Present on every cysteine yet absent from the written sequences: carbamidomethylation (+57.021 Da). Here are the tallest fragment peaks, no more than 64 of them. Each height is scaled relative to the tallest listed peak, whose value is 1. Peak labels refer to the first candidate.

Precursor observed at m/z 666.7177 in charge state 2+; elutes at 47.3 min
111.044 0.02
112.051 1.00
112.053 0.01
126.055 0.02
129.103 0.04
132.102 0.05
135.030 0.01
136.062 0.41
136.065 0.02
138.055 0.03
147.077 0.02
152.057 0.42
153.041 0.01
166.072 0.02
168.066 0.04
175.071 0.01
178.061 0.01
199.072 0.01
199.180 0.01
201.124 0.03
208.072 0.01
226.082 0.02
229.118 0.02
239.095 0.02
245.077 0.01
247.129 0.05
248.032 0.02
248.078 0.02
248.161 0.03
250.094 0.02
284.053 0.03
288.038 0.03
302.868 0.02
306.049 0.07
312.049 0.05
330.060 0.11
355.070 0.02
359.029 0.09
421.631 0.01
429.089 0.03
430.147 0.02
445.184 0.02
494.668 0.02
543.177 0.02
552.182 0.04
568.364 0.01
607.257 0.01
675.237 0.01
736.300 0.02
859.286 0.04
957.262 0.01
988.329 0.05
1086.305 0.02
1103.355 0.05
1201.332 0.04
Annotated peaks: y2 (247.129), b10-H3PO4 (1103.355), b9-H3PO4 (988.329), y1 (132.102), b10-H3PO4++ (552.182), b10 (1201.332), b8-H3PO4 (859.286), b9 (1086.305), b8-H3PO4++ (430.147), b9-H3PO4++ (494.668), b4 (445.184), y2-H2O (229.118), b8 (957.262), b6 (675.237)
Proposed peptide: SGYHDDS[+79.9663]DEDL
Confidence in the match: 0.90
Not ruled out: nothing close
Molecular formula: C50H70N13O28P; Matched intensity: 13%; Source protein: Sortilin (SORT1, Q99523); Location: 819-829; Organism: Homo sapiens; Precursor neutral mass: 1331.421 Da; Residues whose order the peaks leave open: S1-H4, S7-D8

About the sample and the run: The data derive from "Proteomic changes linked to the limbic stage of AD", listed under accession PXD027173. The sample under study is from Homo sapiens. Postmortem brain regions affected in the limbic stage of Alzheimer's disease (Braak III-IV) were compared with control brains by global proteomics, acetylation stoichiometry and phosphoproteomics. The regions are total hippocampus, CA1, entorhinal cortex and perirhinal cortex. Only 7 runs are deposited here, all from Alzheimer's disease tissue, mostly phosphoproteome runs. The sample: material: brain tissue, entorhinal cortex; clinical group: Alzheimer's disease (Braak stage III-IV); extract: Fe(III)-IMAC phosphopeptide enrichment. The protein sample was treated with trypsin for digestion. Spectra were recorded on Q Exactive HF using HCD fragmentation.